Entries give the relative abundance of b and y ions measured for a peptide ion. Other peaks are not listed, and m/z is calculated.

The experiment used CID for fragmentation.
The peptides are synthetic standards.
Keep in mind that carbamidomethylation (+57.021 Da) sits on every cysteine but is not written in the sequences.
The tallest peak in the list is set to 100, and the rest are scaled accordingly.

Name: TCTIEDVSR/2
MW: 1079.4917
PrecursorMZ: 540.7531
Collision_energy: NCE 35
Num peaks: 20
175.12 1 y1
238.63 1 y4 2+
262.09 36 b2
262.15 36 y2
303.15 1 y5 2+
359.69 1 y6 2+
361.22 7 y3
363.13 9 b3
410.21 1 y7 2+
476.22 18 b4
476.25 18 y4
490.23 6 y8 2+
605.26 42 b5
605.29 42 y5
718.37 28 y6
720.29 4 b6
819.36 100 b7
819.42 100 y7
906.39 1 b8
979.45 1 y8

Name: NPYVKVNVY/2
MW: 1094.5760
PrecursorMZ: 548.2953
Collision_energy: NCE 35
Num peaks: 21
182.08 33 y1
212.10 9 b2
281.15 10 y2
351.20 1 b6 2+
361.22 1 y6 2+
375.17 24 b3
395.19 2 y3
408.22 3 b7 2+
442.75 29 y7 2+
457.76 69 b8 2+
474.23 21 b4
491.27 100 y8 2+
494.26 3 y4
602.33 2 b5
622.36 49 y5
701.40 7 b6
721.42 50 y6
815.44 12 b7
884.49 32 y7
914.51 43 b8
981.54 1 y8

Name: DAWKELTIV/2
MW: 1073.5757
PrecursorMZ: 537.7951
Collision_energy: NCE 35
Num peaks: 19
187.07 26 b2
231.17 23 y2
251.13 1 b4 2+
332.22 32 y3
351.72 1 y6 2+
372.19 3 b6 2+
373.15 20 b3
422.71 13 b7 2+
444.76 43 y7 2+
479.26 100 b8 2+
501.25 10 b4
574.34 7 y5
630.29 4 b5
702.44 35 y6
743.37 68 b6
844.42 82 b7
888.52 30 y7
957.50 75 b8
959.56 1 y8

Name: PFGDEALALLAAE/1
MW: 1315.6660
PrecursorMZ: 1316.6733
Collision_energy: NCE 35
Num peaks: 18
403.22 1 y4
417.18 11 b4
516.30 1 y5
546.22 9 b5
587.34 1 y6
617.26 9 b6
700.42 1 y7
730.34 14 b7
771.46 1 y8
801.38 27 b8
900.50 1 y9
914.46 62 b9
1015.53 1 y10
1027.55 72 b10
1072.55 2 y11
1098.58 100 b11
1169.62 94 b12
1219.62 1 y12

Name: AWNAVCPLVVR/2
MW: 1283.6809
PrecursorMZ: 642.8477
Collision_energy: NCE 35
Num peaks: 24
258.12 10 b2
274.19 11 y2
292.20 1 y5 2+
372.17 12 b3
372.22 12 y6 2+
373.26 5 y3
421.75 2 y7 2+
443.20 28 b4
457.27 1 y8 2+
486.34 2 y4
514.29 21 y9 2+
542.27 51 b5
583.39 34 y5
607.33 12 y10 2+
702.30 16 b6
743.42 100 y6
799.36 1 b7
842.49 48 y7
912.44 5 b8
913.53 19 y8
1011.51 20 b9
1027.57 26 y9
1110.58 8 b10
1213.65 1 y10